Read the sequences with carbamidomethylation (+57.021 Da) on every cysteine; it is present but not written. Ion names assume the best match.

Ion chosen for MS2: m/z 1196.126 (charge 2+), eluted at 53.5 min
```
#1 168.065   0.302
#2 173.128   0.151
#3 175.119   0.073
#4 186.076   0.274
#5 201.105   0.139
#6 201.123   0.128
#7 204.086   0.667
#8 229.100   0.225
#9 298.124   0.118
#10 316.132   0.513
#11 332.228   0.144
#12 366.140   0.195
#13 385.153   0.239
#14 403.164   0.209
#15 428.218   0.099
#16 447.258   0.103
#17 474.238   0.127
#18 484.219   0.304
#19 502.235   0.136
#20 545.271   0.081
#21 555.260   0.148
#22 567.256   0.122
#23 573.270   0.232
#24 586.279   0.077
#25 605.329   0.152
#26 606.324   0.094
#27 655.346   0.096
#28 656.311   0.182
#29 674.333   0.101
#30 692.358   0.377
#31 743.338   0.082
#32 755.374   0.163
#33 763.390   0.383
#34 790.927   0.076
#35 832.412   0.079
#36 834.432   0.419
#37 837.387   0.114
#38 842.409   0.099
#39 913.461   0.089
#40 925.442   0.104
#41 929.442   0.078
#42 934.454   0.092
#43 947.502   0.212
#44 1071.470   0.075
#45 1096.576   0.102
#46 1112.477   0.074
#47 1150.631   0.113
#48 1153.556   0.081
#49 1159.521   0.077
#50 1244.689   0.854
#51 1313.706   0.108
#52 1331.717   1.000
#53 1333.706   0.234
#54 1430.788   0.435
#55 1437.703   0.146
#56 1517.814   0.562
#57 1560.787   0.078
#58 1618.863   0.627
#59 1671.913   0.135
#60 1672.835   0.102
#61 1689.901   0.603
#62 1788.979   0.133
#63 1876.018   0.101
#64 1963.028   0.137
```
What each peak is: 173.128 a(2); 201.105 internal PM-28; 201.123 b(2); 229.100 internal PM; 298.124 internal PMS-18; 316.132 internal PMS; 332.228 y(3); 403.164 internal PMSS; 447.258 y(4); 502.235 internal PMSSV; 573.270 internal PMSSVA; 605.329 y(6); 692.358 y(7); 755.374 b(8)-18; 763.390 y(8); 834.432 y(9); 947.502 y(10); 1244.689 y(13); 1313.706 y(14)-18; 1331.717 y(14); 1430.788 y(15); 1517.814 y(16); 1618.863 y(17); 1671.913 y(18)-18; 1689.901 y(18); 1788.979 y(19); 1876.018 y(20); 1963.028 y(21)
Peptide: TVPMSSVATSVSPSLIAASGTDGKK
Certainty: 99%
Alternatives: nothing close
Modified residues: none
Elemental formula: C101H175N27O37S
Theoretical neutral mass: 2390.2363 Da
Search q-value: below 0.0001
Species: Ovis aries
Order taken from the database: T1-V2, P3-M4, P13-L15, G20-T21, G23-K25

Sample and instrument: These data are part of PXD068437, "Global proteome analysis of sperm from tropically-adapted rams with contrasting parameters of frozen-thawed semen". Biological source: Ovis aries. Experimental condition: strain: hair sheep. Enzyme used for proteolysis: trypsin. Run on Q Exactive Plus.